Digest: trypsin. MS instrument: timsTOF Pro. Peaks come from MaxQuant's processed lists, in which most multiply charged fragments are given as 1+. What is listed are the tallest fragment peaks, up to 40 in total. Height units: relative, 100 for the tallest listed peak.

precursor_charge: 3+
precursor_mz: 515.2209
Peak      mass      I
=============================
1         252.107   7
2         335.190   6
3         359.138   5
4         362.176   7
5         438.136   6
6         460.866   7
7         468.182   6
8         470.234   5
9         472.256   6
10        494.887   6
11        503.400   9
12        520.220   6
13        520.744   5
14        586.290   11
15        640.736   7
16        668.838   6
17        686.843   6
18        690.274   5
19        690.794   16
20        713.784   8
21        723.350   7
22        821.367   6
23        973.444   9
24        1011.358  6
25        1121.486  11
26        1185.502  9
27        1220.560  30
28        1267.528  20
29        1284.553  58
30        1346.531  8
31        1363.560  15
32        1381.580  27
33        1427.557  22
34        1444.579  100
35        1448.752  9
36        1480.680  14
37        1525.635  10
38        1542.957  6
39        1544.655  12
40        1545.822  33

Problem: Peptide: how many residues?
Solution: It contains 12 residues.

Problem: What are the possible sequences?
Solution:
1. VC(+57.02)YM(+15.99)HNHNHSTK: 0.99

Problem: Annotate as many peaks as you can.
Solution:
252.11 → int HN
335.19 → y3
362.18 → y6^2+
472.26 → y4
586.29 → y5
690.27 → b11-H2O^2+
713.78 → y11-H2O^2+
723.35 → y6
1121.49 → y9
1267.53 → y10-NH3
1284.55 → y10
1427.56 → y11-NH3
1444.58 → y11

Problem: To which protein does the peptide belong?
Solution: Acyl-coenzyme A thioesterase 9, mitochondrial (Acot9, Q9R0X4), residues 126 to 137.

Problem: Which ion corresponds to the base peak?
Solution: The annotation at m/z 1444.579 is y11, which stands for the last 11 residues (CYMHNHNHSTK), charge 1+.

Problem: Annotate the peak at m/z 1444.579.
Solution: The ion observed at m/z 1444.579 is y11. It represents the last 11 residues (CYMHNHNHSTK), charge 1+.

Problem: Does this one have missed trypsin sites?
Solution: Count: 0.